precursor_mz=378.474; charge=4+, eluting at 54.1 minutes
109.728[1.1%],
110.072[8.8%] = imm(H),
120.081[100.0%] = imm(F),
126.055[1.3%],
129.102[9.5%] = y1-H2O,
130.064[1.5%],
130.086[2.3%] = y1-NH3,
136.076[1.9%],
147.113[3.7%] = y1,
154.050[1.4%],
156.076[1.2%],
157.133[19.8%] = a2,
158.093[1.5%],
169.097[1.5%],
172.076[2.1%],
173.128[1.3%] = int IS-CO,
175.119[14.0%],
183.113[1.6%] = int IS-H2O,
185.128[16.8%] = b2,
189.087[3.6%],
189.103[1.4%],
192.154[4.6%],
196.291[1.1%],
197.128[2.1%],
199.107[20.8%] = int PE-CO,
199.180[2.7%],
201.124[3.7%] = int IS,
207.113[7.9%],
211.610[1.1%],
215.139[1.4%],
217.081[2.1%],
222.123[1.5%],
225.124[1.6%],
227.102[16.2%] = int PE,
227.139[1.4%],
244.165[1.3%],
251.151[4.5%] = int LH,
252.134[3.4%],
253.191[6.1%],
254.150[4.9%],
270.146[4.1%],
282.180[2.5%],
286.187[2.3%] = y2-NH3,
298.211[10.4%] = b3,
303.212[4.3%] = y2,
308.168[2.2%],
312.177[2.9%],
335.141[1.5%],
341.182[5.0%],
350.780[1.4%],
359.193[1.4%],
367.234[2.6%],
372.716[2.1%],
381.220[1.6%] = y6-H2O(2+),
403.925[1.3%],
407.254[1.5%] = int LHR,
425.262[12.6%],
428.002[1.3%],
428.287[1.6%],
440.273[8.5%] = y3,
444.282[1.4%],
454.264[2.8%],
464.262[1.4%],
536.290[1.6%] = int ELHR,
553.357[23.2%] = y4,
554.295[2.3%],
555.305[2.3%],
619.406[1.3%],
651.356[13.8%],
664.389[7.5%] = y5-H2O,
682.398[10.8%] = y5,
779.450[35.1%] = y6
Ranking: {"LAIISSFPELHRK": "almost certain, 99%"}
PTMs: none; Monoisotopic mass: 1509.8667 Da; Intensity explained: 69%; Bond coverage: 8 of 12; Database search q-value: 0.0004; Protein match: Uncharacterized protein (BG04_2644, A0A0B6ARA8); Taxon: Priestia megaterium

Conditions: The specimen is from Priestia megaterium NBRC 15308 = ATCC 14581. Sample details: strain: NBRC 15308 (ATCC 14581). Protease used: trypsin. What were the spectra measured on? Q Exactive.